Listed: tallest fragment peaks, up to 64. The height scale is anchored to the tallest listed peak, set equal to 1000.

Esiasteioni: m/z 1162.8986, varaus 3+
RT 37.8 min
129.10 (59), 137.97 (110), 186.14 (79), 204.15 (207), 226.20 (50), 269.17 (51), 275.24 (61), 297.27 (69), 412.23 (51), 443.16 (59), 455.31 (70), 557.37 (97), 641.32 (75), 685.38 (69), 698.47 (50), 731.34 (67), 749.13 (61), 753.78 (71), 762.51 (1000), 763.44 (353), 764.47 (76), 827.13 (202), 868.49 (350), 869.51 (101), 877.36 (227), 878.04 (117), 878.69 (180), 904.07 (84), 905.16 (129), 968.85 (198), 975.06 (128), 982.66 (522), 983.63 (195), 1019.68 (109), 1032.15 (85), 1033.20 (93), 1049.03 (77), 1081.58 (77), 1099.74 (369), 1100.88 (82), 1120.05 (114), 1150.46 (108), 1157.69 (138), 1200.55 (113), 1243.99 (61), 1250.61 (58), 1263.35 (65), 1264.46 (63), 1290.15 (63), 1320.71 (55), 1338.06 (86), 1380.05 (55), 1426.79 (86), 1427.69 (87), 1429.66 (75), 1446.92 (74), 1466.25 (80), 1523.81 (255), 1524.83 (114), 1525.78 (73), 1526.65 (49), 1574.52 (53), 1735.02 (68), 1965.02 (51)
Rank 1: AGPAWMVTRTEGHEETPLPPAQSQTQEGGPAAGK [90%]
Modified residues: none | Chemical formula: C149H232N44O51S | Explained intensity: 45% | Backbone bonds with an ion: 10 of 33 | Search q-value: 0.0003 | Protein's organism: Mus musculus | Precursor neutral mass: 3485.674 Da
Ions assigned:
* 762.51 = b14²⁺ or y16²⁺
* 982.66 = y20²⁺ or b18²⁺
* 868.49 = b16-H2O²⁺
* 1523.81 = y16 or b14
* 877.36 = b16²⁺
* 204.15 = y2
* 827.13 = b15²⁺
* 1200.55 = b11
* 557.37 = y7
* 1427.69 = y15 13C
* 1426.79 = y15
* 186.14 = y2-H2O
* 455.31 = a5
* 297.27 = b4
* 685.38 = a7
* 275.24 = y3
* 443.16 = y5
* 269.17 = a4
* 226.20 = b3

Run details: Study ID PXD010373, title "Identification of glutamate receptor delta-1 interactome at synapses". Species: Mus musculus. The sample: strain: Swiss; material: brain synaptic membrane fraction; time: postnatal day 15; extract: immunoprecipitation, on-bead tryptic digest. Protein cleavage by trypsin. Fragmentation by HCD; spectra measured on Orbitrap Fusion Lumos. The fragment scans are low resolution (about ±0.5 m/z).